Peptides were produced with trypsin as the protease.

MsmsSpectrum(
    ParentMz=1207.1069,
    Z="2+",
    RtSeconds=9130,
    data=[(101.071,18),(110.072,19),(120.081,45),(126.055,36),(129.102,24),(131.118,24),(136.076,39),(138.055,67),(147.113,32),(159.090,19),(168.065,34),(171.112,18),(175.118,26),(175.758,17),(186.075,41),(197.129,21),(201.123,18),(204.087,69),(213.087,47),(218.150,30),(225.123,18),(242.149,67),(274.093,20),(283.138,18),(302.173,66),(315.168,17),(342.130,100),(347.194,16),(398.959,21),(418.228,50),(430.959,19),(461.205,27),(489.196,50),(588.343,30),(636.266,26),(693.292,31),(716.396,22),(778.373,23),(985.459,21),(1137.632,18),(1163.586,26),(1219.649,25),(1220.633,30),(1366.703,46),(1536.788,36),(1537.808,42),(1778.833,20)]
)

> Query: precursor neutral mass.
Multiplying (m/z − 1.00728) by 2 gives a neutral mass of 2412.199 Da.

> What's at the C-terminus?
K, lysine.

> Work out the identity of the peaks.
147.113 is y1, 218.150 is y2, 347.194 is y3, 418.228 is y4, 588.343 is y6, 716.396 is y7, 1219.649 is y11, 1366.703 is y12, 1536.788 is y14, 242.149 is b2, 129.102 is y1-H2O, 201.123 is y2-NH3, 225.123 is b2-NH3, 342.130 is int PDE, 489.196 is int PDEF, 636.266 is int PDEFF, 693.292 is int PDEFFG, 101.071 is Q immonium, 120.081 is F immonium

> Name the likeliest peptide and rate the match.
IQPDEFFGIFDQFLQAVAEAK
Estimated probability: 99%